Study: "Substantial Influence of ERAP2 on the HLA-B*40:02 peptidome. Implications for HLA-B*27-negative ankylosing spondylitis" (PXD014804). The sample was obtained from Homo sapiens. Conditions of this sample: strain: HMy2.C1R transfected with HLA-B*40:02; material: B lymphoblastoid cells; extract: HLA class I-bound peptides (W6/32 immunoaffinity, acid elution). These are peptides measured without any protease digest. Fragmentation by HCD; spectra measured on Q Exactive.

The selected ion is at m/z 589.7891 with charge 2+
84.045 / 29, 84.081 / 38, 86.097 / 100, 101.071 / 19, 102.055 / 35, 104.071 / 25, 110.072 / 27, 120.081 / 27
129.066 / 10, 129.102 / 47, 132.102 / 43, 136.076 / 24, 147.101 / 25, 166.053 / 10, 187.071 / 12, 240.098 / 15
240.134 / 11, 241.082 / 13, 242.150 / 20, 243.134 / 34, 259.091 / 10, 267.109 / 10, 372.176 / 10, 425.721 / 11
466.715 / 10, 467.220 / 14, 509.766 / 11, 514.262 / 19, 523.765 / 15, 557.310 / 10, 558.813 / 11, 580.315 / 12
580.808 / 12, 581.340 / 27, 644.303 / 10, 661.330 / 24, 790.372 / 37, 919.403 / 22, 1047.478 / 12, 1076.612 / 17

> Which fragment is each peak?
- 132.102: y1 +L
- 514.262: b5
- 661.330: b6 +F
- 790.372: b7 +E
- 1047.478: b9 +EQ
- 242.150: y2-H2O
- 243.134: y2-NH3
- 372.176: y3-NH3
- 240.134: b2-H2O
- 644.303: b6-NH3
- 241.082: internal-EE-H2O
- 259.091: internal-EE
- 84.045: imm E-H2O
- 84.081: imm K-NH3
- 86.097: imm L/I
- 101.071: imm Q
- 102.055: imm E
- 120.081: imm F

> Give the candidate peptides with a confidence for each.
KEANAFEEQL 0.99

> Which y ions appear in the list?
y1.

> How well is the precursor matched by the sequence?
The m/z should be 589.7880 in theory, so the error is +1.8 ppm.

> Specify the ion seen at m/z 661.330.
For m/z 661.330, the assignment is b6: the first 6 residues (KEANAF), charge 1+.

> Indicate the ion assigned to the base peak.
m/z 86.097 represents imm L/I, namely the immonium ion of leucine or isoleucine.